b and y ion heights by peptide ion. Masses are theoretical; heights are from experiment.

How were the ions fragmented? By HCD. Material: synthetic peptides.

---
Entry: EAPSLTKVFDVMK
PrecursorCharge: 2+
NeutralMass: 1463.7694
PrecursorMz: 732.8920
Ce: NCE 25
mz: [147.113, 201.087, 278.153, 298.140, 377.222, 599.304, 632.852, 639.317, 668.371, 738.385, 866.480, 967.528, 1080.612, 1088.562, 1167.644, 1187.631, 1264.697, 1318.671]
ab: [63, 20, 57, 14, 92, 12, 999, 36, 129, 48, 49, 112, 17, 55, 19, 40, 56, 20]
label: ["y1", "b2", "y2", "b3", "y3", "b6", "y11++", "y5", "y12++", "y6", "y7", "y8", "y9", "b10", "y10", "b11", "y11", "b12"]

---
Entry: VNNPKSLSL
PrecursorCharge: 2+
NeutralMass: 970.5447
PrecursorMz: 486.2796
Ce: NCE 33
mz: [132.102, 214.119, 219.134, 322.703, 328.162, 547.345, 640.341, 644.398, 753.425, 758.441, 840.457, 872.484]
ab: [709, 808, 676, 34, 149, 205, 128, 999, 144, 325, 164, 216]
label: ["y1", "b2", "y2", "y6++", "b3", "y5", "b6", "y6", "b7", "y7", "b8", "y8"]

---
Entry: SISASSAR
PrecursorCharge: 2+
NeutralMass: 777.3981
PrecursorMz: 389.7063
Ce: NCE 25
mz: [175.119, 201.123, 246.156, 288.155, 289.648, 333.188, 346.190, 420.220, 491.257, 578.289]
ab: [14, 154, 2, 23, 10, 17, 5, 100, 85, 999]
label: ["y1", "b2", "y2", "b3", "y6++", "y3", "y7++", "y4", "y5", "y6"]

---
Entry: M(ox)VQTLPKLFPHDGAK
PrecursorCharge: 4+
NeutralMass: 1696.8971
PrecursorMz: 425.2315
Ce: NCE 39
mz: [138.089, 147.113, 218.150, 247.111, 264.132, 275.171, 312.659, 338.191, 370.542, 386.193, 390.198, 408.236, 476.217, 506.782, 527.257, 555.309, 624.310, 771.378, 884.462, 1012.557, 1109.610]
ab: [53, 491, 81, 42, 71, 364, 244, 30, 91, 31, 487, 55, 37, 93, 447, 78, 999, 238, 224, 43, 62]
label: ["y3++", "y1", "y2", "b2", "y5++", "y3", "y6++", "y9+++", "y10+++", "y7++", "y4", "y11+++", "b4", "y9++", "y5", "y10++", "y6", "y7", "y8", "y9", "y10"]

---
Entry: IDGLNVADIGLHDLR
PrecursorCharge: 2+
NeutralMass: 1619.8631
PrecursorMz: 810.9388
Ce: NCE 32
mz: [175.119, 229.118, 286.140, 288.203, 399.224, 403.230, 505.275, 513.267, 540.289, 554.809, 611.831, 612.335, 653.373, 667.341, 668.373, 683.372, 696.883, 710.394, 754.397, 798.399, 823.478, 911.483, 938.505, 968.505, 1009.543, 1108.611, 1218.648, 1222.654, 1333.675, 1335.738, 1392.759, 1507.786]
ab: [90, 122, 491, 540, 48, 94, 16, 97, 164, 24, 74, 111, 75, 12, 15, 37, 77, 427, 45, 55, 409, 26, 377, 17, 999, 322, 17, 388, 57, 15, 52, 18]
label: ["y1", "b2", "b3", "y2", "b4", "y3", "y9++", "b5", "y4", "y10++", "y11++", "b6", "y5", "b13++", "y12++", "b7", "y13++", "y6", "y14++", "b8", "y7", "b9", "y8", "b10", "y9", "y10", "b12", "y11", "b13", "y12", "y13", "y14"]

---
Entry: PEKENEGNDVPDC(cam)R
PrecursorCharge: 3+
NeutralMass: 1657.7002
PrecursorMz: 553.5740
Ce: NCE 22
mz: [175.119, 227.103, 274.118, 323.652, 335.150, 355.198, 364.167, 392.677, 438.187, 449.699, 466.698, 507.212, 531.219, 547.229, 556.746, 598.283, 646.298, 662.786, 716.810, 727.326, 761.325, 781.331, 784.347, 875.368, 898.390, 932.389, 1013.417, 1112.485]
ab: [7, 20, 196, 19, 159, 7, 19, 12, 5, 39, 5, 437, 15, 999, 433, 13, 55, 107, 29, 15, 44, 22, 11, 10, 6, 8, 33, 43]
label: ["y1", "b2", "y4++", "y5++", "y2", "b3", "b6++", "b7++", "y7++", "b8++", "y8++", "b9++", "y9++", "y4", "b10++", "b5", "y5", "b12++", "y12++", "b6", "y6", "y13++", "b7", "y7", "b8", "y8", "b9", "b10"]

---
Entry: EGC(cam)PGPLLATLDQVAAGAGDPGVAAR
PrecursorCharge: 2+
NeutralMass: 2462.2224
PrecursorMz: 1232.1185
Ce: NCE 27
mz: [175.119, 246.156, 317.193, 347.102, 473.283, 501.176, 570.336, 685.363, 711.313, 742.384, 813.421, 824.397, 870.443, 895.434, 941.480, 982.034, 996.482, 1012.517, 1059.071, 1109.566, 1111.585, 1139.086, 1167.597, 1224.593, 1239.644, 1352.651, 1354.671, 1451.720, 1467.755, 1522.757, 1568.803, 1593.794, 1639.840, 1650.816, 1721.853, 1752.924, 1893.901, 1963.061]
ab: [44, 37, 111, 44, 7, 31, 918, 43, 77, 187, 86, 169, 279, 140, 203, 83, 53, 353, 999, 63, 100, 128, 11, 50, 117, 35, 200, 59, 110, 43, 239, 41, 248, 10, 36, 104, 49, 30]
label: ["y1", "y2", "y3", "b3", "y5", "b5", "y6", "y7", "b7", "y8", "y9", "b8", "y10", "b9", "y11", "y21++", "b10", "y12", "y23++", "b11", "y13", "y24++", "y25++", "b12", "y14", "b13", "y15", "b14", "y16", "b15", "y17", "b16", "y18", "b17", "b18", "y19", "b20", "y21"]

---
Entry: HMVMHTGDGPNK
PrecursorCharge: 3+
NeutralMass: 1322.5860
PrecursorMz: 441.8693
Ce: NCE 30
mz: [131.081, 147.113, 261.156, 269.107, 318.641, 344.667, 358.208, 368.175, 369.165, 397.675, 413.196, 415.230, 455.189, 478.716, 483.700, 499.216, 528.251, 530.257, 532.226, 587.278, 589.247, 593.771, 636.274, 688.326, 825.385, 909.371, 956.425, 966.392]
ab: [21, 451, 130, 936, 530, 23, 164, 771, 343, 101, 176, 743, 424, 126, 973, 999, 93, 143, 130, 614, 141, 135, 194, 703, 165, 77, 67, 102]
label: ["y2++", "y1", "y2", "b2", "b5++", "y7++", "y3", "b3", "b6++", "b7++", "y8++", "y4", "b8++", "y9++", "b9++", "b4", "y10++", "y5", "b10++", "y6", "b11++", "y11++", "b5", "y7", "y8", "b8", "y9", "b9"]

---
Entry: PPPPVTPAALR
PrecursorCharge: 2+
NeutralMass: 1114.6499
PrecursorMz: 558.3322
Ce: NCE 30
mz: [175.119, 195.113, 288.203, 412.753, 461.279, 488.287, 509.806, 527.330, 589.334, 628.378, 727.446, 824.499, 828.461, 921.552, 941.545, 1018.604]
ab: [28, 122, 4, 158, 999, 5, 695, 69, 5, 62, 41, 263, 6, 498, 5, 55]
label: ["y1", "b2", "y2", "y8++", "y9++", "b5", "y10++", "y5", "b6", "y6", "y7", "y8", "b9", "y9", "b10", "y10"]